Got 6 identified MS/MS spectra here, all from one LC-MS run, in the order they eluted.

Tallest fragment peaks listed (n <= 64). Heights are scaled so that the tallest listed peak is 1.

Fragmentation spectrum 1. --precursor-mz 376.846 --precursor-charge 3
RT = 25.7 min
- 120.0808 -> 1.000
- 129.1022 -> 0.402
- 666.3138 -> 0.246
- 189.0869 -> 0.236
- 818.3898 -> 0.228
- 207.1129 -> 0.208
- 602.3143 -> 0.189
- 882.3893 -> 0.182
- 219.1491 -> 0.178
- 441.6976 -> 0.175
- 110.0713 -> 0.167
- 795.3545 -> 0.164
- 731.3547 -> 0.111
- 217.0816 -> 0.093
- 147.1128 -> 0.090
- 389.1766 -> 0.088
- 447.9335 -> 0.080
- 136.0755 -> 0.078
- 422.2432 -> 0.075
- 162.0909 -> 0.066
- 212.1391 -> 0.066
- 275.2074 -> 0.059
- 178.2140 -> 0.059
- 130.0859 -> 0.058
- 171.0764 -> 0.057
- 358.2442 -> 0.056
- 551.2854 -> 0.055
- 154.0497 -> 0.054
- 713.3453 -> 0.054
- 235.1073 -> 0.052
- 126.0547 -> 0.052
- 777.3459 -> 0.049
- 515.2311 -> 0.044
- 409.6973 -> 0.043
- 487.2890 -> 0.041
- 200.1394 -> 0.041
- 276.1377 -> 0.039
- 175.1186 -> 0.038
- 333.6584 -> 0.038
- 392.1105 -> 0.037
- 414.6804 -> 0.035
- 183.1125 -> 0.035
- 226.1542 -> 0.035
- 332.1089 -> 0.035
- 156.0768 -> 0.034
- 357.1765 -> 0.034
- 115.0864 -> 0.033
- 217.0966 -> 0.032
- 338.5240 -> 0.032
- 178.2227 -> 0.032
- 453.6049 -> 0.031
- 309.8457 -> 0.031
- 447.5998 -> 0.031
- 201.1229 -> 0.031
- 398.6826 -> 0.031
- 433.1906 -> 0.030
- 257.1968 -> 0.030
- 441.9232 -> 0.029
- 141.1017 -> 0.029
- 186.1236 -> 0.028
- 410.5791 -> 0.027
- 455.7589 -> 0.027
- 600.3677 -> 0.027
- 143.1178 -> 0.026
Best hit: VFSEDEM(+15.99)KK (confidence 0.99)
Bond coverage: 8 of 8
Taxon: Homo sapiens
Fragment annotation: imm F at 120.08, y1-18 at 129.10, y1-17 at 130.09, y1 at 147.11, int SE-28 at 189.09, int FS-28 at 207.11, int SE at 217.08, int FS-18 at 217.10, a2 at 219.15, int FS at 235.11, y2-18 at 257.20, y2 at 275.21, int M(+15.99)K at 276.14, int SED at 332.11, y5^2+ at 333.66, y3-64 at 358.24, y6-18^2+ at 389.18, int DEM(+15.99) at 392.11, y7-64^2+ at 409.70, y3 at 422.24, y7^2+ at 441.70, y4-64 at 487.29, y8^2+ at 515.23, y4 at 551.29, y5-64 at 602.31, y5 at 666.31, y6-64 at 731.35, y6-18 at 777.35, y6 at 795.35, y7-64 at 818.39, y7 at 882.39

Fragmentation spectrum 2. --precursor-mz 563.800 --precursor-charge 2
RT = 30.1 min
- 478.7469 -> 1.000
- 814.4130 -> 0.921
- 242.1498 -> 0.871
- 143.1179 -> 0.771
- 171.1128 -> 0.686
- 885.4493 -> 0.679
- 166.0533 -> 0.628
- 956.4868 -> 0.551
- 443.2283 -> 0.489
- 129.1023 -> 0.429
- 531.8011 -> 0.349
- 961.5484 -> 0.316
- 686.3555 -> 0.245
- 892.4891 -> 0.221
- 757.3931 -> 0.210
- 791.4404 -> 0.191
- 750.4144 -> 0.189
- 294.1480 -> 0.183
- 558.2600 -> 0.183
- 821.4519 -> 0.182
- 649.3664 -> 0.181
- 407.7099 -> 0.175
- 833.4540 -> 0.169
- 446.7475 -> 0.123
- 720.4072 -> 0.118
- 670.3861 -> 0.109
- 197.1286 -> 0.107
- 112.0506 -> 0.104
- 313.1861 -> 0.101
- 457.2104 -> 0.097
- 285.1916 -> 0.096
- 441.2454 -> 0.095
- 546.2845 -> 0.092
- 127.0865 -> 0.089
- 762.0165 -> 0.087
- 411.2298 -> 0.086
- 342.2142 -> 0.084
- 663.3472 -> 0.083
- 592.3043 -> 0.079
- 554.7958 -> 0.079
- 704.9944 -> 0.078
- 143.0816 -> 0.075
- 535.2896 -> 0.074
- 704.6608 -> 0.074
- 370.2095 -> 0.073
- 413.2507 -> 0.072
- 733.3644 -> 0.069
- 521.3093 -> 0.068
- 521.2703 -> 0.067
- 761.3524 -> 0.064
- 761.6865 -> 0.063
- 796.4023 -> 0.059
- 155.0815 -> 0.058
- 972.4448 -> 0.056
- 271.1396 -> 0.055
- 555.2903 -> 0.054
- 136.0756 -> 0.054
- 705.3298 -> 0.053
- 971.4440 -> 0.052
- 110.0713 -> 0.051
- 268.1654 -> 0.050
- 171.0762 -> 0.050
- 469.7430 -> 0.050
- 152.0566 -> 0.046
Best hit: GLAAGAKTYKM(+15.99) (confidence 0.99)
Bond coverage: 10 of 10
Taxon: Homo sapiens
Fragment annotation: imm Y at 136.08, int AA at 143.08, a2 at 143.12, y1 at 166.05, b2 at 171.11, b3 at 242.15, int AAGA at 271.14, a4 at 285.19, y2 at 294.15, b4 at 313.19, a5 at 342.21, b5 at 370.21, y7^2+ at 407.71, y8-64^2+ at 411.23, a6 at 413.25, b6 at 441.25, y8^2+ at 443.23, y9-64^2+ at 446.75, y3 at 457.21, y9-18^2+ at 469.74, y9^2+ at 478.75, int KTYK at 521.31, precursor-64^2+ at 531.80, y10^2+ at 535.29, precursor-18^2+ at 554.80, precursor-17^2+ at 555.29, y4 at 558.26, b8 at 670.39, y5 at 686.36, y7-64 at 750.41, y6 at 757.39, y7-18 at 796.40, y7 at 814.41, y8-64 at 821.45, b9 at 833.45, y8 at 885.45, y9-64 at 892.49, y9 at 956.49, b10 at 961.55

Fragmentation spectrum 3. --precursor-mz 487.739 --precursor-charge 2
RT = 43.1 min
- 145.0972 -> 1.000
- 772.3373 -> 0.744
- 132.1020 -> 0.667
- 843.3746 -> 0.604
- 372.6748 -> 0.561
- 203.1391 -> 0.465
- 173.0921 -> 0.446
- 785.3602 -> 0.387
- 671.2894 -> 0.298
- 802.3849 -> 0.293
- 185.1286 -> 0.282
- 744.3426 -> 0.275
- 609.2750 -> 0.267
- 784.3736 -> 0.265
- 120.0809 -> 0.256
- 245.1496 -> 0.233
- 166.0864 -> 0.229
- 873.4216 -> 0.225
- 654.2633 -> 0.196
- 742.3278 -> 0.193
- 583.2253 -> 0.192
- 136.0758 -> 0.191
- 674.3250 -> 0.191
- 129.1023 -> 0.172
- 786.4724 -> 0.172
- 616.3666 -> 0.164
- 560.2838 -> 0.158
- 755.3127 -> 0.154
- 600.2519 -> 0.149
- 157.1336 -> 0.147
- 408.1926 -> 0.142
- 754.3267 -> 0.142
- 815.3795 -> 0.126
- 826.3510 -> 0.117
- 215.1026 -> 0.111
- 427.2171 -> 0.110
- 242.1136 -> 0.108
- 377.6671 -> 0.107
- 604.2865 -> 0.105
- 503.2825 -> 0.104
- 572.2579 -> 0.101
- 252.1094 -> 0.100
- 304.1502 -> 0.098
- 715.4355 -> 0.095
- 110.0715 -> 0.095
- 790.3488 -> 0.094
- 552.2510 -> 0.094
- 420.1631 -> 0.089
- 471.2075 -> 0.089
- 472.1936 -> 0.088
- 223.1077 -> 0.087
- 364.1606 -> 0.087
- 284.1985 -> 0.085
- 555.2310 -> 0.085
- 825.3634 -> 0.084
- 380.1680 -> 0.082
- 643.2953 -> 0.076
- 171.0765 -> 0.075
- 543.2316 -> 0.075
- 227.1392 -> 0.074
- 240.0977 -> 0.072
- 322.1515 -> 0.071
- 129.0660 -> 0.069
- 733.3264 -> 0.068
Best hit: TAQNHGYAL (confidence 0.99)
Bond coverage: 8 of 8
Taxon: Homo sapiens
Fragment annotation: imm H at 110.07, y1 at 132.10, imm Y at 136.08, a2 at 145.10, b2 at 173.09, y2-18 at 185.13, y2 at 203.14, int NH at 252.11, b7-18^2+ at 377.67, int QNH at 380.17, int NHGY at 472.19, b5 at 552.25, y5 at 560.28, b6 at 609.28, y6 at 674.33, a7 at 744.34, b7-18 at 754.33, b7-17 at 755.31, b7 at 772.34, y7-17 at 785.36, y7 at 802.38, a8 at 815.38, b8-18 at 825.36, b8-17 at 826.35, b8 at 843.37, y8 at 873.42
Likely co-fragmented peptide: STAVLVGEAK/2 at m/z 487.78, with y5 at 503.28, y6 at 616.37, y7 at 715.44, y8 at 786.47

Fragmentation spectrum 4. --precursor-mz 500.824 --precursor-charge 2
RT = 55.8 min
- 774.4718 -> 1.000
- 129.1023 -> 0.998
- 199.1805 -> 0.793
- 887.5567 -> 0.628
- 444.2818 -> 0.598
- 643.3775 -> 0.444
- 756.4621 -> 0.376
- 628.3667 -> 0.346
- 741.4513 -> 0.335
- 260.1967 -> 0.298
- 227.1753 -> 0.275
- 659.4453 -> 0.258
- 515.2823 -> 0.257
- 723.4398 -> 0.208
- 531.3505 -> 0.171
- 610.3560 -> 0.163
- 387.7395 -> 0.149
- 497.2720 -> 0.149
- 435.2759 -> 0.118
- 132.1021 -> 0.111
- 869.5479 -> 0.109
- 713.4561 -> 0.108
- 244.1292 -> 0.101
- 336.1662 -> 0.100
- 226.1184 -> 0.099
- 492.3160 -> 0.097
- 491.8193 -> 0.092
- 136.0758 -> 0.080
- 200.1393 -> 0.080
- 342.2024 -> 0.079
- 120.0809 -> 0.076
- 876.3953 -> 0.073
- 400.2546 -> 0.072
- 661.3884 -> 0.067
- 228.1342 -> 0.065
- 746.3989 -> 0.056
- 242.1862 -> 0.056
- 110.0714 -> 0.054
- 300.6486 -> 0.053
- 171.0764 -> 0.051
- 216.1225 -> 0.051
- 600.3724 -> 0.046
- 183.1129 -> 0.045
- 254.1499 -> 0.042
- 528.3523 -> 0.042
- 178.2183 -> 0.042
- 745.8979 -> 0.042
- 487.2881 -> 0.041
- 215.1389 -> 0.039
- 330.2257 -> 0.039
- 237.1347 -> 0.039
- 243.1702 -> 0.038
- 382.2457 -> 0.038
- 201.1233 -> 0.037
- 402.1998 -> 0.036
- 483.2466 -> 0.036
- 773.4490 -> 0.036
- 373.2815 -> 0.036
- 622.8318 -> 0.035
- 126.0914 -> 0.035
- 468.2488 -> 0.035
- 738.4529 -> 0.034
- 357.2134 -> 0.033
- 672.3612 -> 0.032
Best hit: ILDKGTIKL (confidence 0.99)
Bond coverage: 7 of 8
Taxon: Homo sapiens
Fragment annotation: y1 at 132.10, a2 at 199.18, int TI at 215.14, b2 at 227.18, y2-18 at 242.19, y2-17 at 243.17, int DK at 244.13, y2 at 260.20, y6^2+ at 330.23, b3 at 342.20, int LDK at 357.21, y3 at 373.28, y7^2+ at 387.74, int KGTI at 400.25, int DKGT at 402.20, b8^2+ at 435.28, y8^2+ at 444.28, precursor-18^2+ at 491.82, precursor-17^2+ at 492.32, y5 at 531.35, a6 at 600.37, b6-18 at 610.36, b6 at 628.37, y6 at 659.45, a7 at 713.46, b7-18 at 723.44, b7 at 741.45, y7-18 at 756.46, y7 at 774.47, b8 at 869.55, y8 at 887.56

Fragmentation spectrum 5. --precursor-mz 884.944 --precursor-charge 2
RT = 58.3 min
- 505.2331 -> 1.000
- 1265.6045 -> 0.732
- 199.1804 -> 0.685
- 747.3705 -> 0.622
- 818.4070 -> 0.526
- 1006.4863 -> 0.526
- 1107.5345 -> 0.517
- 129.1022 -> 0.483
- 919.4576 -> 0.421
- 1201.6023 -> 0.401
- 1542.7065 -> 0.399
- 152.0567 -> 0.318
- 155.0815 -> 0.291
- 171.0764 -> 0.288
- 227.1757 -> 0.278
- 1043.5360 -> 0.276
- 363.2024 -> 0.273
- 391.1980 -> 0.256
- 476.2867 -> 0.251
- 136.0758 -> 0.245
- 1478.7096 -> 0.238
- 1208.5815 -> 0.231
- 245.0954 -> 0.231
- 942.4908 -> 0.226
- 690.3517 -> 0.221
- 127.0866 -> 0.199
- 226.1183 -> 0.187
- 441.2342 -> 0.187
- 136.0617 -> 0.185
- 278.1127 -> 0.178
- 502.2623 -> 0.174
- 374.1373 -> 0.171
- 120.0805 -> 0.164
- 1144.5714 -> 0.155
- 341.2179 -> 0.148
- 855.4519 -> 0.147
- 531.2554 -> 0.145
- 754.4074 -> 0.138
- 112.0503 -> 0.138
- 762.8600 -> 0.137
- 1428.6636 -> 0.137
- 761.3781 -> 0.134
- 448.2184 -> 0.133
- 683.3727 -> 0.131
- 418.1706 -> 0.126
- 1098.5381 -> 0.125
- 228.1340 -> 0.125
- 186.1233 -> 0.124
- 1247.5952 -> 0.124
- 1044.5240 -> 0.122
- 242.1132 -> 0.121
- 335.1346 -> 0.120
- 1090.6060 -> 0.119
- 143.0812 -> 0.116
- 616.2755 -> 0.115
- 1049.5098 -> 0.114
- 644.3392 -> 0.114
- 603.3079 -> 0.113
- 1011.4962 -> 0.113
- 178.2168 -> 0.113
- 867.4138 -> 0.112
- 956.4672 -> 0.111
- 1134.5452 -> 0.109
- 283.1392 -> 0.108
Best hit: ILGGYGTTSTAGGKPM(+15.99)EI (confidence 0.99)
Bond coverage: 11 of 17
Taxon: Homo sapiens
Fragment annotation: imm Y at 136.08, int GK at 186.12, a2 at 199.18, b2 at 227.18, int LGG at 228.13, int PM(+15.99) at 245.10, int GGY at 278.11, int GGYG at 335.13, b4 at 341.22, int PM(+15.99)E at 374.14, int LGGY at 391.20, y4-64 at 441.23, y4 at 505.23, b7-18 at 644.34, y7-64 at 683.37, y6 at 690.35, y7 at 747.37, y8-64 at 754.41, y16-18^2+ at 762.86, y8 at 818.41, y9-64 at 855.45, y9 at 919.46, y10-64 at 942.49, y10 at 1006.49, y11-64 at 1043.54, y11 at 1107.53, y13-64 at 1201.60, y12 at 1208.58, y13-18 at 1247.60, y13 at 1265.60, y14 at 1428.66, y16-64 at 1478.71, y16 at 1542.71

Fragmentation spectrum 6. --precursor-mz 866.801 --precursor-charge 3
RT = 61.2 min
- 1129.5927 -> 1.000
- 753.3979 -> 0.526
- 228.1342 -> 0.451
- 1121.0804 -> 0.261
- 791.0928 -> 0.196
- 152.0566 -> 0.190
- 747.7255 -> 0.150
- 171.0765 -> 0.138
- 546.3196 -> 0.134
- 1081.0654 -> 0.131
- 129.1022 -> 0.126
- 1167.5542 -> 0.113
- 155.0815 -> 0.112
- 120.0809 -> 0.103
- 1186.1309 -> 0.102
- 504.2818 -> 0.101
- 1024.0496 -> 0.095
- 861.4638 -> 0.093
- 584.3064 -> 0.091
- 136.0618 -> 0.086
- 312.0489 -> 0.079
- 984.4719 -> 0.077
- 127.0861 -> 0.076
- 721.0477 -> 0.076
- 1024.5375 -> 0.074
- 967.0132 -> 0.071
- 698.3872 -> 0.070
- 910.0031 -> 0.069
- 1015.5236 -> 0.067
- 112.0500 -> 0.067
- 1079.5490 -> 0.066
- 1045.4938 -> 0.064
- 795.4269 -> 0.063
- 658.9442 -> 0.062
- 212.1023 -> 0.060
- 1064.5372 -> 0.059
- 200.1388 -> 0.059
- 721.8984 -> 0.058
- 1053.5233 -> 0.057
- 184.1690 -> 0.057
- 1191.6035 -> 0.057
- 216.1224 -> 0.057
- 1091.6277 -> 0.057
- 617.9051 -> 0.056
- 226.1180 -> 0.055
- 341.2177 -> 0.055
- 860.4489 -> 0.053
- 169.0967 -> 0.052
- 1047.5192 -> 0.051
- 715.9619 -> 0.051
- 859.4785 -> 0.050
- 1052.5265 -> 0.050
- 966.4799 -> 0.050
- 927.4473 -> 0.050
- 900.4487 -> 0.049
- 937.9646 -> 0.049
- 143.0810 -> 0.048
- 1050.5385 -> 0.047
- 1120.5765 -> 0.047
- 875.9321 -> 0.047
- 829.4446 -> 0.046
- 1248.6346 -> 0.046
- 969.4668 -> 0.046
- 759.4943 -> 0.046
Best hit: INLPNNNTKFVHDNYVIRRTAV (confidence 0.90)
Bond coverage: 9 of 21
Taxon: Homo sapiens
Fragment annotation: imm F at 120.08, a2 at 200.14, int PN at 212.10, b2 at 228.13, b3 at 341.22, y9^2+ at 546.32, y12^2+ at 721.90, y19^3+ at 753.40, y20^3+ at 791.09, y13^2+ at 795.43, y14^2+ at 859.48, y15^2+ at 910.00, y17-17^2+ at 1015.52, y17^2+ at 1024.05, y18^2+ at 1081.07, y9 at 1091.63, y19-18^2+ at 1120.58, y19-17^2+ at 1121.08, y19^2+ at 1129.59, y20^2+ at 1186.13

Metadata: Derived from Homo sapiens. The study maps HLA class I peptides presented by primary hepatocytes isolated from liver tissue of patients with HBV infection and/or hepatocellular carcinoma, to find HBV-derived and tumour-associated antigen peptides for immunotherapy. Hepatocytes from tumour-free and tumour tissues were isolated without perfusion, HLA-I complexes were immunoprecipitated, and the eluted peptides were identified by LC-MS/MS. The sample: extract: HLA-I bound peptides (immunoprecipitation). Protease: none. Instrument: Orbitrap Fusion Lumos (fragmentation by HCD).